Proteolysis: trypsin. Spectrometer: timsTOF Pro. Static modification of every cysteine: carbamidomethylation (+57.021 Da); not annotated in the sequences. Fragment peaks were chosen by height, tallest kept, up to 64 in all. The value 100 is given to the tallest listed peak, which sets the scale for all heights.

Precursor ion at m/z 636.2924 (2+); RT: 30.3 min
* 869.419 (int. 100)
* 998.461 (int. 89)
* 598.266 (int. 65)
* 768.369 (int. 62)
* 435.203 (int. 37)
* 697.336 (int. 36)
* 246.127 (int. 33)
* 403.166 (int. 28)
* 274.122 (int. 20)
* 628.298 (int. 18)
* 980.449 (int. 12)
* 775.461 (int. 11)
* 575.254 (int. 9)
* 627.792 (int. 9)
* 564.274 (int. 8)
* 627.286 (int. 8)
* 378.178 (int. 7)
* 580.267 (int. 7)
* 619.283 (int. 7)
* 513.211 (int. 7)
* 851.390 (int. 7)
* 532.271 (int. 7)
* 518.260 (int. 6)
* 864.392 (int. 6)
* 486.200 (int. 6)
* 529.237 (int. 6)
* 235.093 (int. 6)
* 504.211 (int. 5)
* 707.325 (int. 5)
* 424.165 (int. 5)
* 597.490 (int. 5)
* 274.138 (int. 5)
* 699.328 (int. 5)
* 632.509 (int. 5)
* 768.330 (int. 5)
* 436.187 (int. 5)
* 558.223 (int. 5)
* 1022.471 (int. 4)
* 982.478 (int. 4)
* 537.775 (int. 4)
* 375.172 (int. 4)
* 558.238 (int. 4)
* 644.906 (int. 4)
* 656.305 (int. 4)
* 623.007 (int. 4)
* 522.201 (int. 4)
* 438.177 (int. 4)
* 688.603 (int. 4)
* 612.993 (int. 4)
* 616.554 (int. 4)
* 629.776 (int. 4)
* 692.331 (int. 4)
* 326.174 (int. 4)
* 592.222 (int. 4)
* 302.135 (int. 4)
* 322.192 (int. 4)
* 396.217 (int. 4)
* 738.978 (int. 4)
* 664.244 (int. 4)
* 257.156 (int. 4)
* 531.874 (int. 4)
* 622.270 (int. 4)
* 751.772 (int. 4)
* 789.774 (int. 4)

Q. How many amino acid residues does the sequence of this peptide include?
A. Number of residues: 11.

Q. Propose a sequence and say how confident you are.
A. CLETAVYGACK
Confidence in the match: confident, 99%

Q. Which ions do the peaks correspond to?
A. 246.127 (a2) | 274.122 (b2) | 302.135 (internal-ETA) | 375.172 (a3) | 378.178 (y3) | 403.166 (b3) | 435.203 (y4) | 486.200 (b4-18) | 504.211 (b4) | 575.254 (b5) | 598.266 (y5) | 627.286 (precursor-18^2+) | 627.792 (precursor-18^2+ M+1) | 656.305 (b6-18) | 697.336 (y6) | 768.369 (y7) | 869.419 (y8) | 980.449 (y9-18) | 998.461 (y9)

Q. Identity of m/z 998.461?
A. For m/z 998.461, the assignment is y9: the last 9 residues (ETAVYGACK), charge 1+.

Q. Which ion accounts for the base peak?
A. The annotation at m/z 869.419 is y8, which stands for the last 8 residues (TAVYGACK), charge 1+.